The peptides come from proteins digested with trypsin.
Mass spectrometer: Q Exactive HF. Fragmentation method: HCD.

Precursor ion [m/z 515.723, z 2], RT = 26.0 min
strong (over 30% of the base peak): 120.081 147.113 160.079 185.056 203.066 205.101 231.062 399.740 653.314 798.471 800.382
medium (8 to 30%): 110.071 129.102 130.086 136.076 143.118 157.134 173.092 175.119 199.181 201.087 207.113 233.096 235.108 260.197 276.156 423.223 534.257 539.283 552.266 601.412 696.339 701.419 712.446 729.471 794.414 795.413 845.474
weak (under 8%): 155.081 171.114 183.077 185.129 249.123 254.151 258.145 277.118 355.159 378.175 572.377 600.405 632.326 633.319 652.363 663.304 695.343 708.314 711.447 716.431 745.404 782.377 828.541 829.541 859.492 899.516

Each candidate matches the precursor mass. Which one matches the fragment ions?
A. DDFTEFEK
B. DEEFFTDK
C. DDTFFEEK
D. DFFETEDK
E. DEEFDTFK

A
Matched b and y ions per candidate: 7 for A, 1 for B, 5 for C, 1 for D and 1 for E.

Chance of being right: 0.99
Peak labels: 120.08 F immonium; 653.31 y5; 800.38 y6; 147.11 y1; 203.07 a2; 231.06 b2; 129.10 y1-H2O; 552.27 y4; 423.22 y3; 130.09 y1-NH3; 276.16 y2; 534.26 y4-H2O; 258.15 y2-H2O; 782.38 y6-H2O
Apparently also in the isolation window: MTPEQLAIK [z=2] - 233.10 b2; 260.20 y2; 572.38 y5; 701.42 y6; 798.47 y7; 899.52 y8